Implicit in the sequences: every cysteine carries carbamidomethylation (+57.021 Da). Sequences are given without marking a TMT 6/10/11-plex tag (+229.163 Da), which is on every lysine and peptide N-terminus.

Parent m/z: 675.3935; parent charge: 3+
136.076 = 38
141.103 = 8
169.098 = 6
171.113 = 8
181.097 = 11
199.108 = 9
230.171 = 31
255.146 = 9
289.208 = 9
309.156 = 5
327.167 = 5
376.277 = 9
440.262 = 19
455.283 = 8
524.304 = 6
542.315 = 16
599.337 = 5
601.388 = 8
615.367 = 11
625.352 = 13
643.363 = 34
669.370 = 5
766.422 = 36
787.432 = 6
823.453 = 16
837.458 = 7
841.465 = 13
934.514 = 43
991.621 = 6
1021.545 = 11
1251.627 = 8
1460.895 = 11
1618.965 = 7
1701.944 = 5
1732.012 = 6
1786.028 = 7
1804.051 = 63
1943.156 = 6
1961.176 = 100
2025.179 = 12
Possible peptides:
  SM[+15.9949]TNLQIKEEK - low
Fragment annotation:
y1	376.277
y4	991.621
a1	289.208
cleaved tag	230.171

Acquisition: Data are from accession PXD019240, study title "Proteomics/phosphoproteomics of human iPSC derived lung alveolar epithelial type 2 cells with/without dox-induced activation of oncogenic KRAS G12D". Taxon: Homo sapiens. Recorded for this sample: strain: iPSC line with NKX2-1 GFP and SFTPC tdTomato reporters; material: iPSC-derived alveolar epithelial type 2 cells; genotype: doxycycline-inducible KRAS G12D in AAVS1; extract: whole proteome; tmt mix: doxycycline vs vehicle. The protein sample was treated with trypsin for digestion. The instrument used was Q Exactive HF-X. Where isotope peaks gave a fragment's charge, it was converted to its singly charged m/z.